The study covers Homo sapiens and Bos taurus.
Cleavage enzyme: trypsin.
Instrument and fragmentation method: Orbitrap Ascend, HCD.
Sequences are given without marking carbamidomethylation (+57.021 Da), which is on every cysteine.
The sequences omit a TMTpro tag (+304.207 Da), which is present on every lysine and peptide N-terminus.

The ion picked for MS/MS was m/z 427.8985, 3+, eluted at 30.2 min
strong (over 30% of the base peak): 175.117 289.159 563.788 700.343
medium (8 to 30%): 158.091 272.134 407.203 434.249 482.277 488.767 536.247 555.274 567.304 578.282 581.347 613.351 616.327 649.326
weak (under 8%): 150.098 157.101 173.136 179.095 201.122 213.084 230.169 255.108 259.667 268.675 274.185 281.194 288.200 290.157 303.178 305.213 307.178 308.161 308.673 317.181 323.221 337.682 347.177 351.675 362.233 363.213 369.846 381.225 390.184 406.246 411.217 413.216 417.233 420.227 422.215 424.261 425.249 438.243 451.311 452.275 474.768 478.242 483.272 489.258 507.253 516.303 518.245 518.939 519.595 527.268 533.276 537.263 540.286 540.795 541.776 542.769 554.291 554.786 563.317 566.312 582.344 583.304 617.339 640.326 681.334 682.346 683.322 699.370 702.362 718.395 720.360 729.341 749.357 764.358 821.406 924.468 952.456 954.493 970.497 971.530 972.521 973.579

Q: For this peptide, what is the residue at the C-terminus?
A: Arginine [R].

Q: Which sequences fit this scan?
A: GRDLETMR
Posterior probability: 99%

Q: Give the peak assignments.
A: 158.091 = y1-NH3, 175.117 = y1, 259.667 = b2^2, 305.213 = cleaved tag, 308.673 = b3-NH3^2, 317.181 = b3^2, 362.233 = b1, 390.184 = y3-NH3, 407.203 = y3, 422.215 = prec-NH3^3, 438.243 = b5^2, 488.767 = b6^2, 518.245 = y4-H2O, 536.247 = y4, 554.291 = b7^2, 616.327 = b3-NH3, 649.326 = y5, 764.358 = y6

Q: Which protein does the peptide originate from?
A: Importin subunit alpha-3 (KPNA4, O00629, Homo sapiens), residues 19 to 26; it is shared, with other genes numbering 2.

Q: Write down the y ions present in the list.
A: y1, y3, y4, y5 and y6.